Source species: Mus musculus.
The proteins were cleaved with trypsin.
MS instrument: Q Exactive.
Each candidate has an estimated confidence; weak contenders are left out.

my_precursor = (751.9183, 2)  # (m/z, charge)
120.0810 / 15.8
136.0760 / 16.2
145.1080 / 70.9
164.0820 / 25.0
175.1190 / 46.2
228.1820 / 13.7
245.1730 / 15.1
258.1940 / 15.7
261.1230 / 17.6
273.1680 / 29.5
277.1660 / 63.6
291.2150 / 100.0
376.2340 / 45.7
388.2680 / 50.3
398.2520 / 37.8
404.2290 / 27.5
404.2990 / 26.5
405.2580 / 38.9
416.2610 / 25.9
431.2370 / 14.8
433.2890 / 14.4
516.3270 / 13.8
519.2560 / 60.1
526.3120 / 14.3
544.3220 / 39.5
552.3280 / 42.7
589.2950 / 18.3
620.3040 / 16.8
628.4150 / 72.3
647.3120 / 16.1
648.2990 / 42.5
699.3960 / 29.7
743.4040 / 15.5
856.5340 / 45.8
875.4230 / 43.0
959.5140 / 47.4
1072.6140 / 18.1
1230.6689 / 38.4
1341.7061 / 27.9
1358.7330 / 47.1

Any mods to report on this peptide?
The answer is yes: an iTRAQ 4-plex tag on the N-terminus.

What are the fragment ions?
175.1190 -> y1, 416.2610 -> y3, 628.4150 -> y5, 1230.6689 -> y11, 273.1680 -> b1, 431.2370 -> b3, 647.3120 -> b5, 875.4230 -> b7, 398.2520 -> y3-H2O, 245.1730 -> a1, 743.4040 -> prec-NH3++, 145.1080 -> whole tag

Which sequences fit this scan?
{"[iTRAQ4plex]-QSASELDLVLQR": "99%"}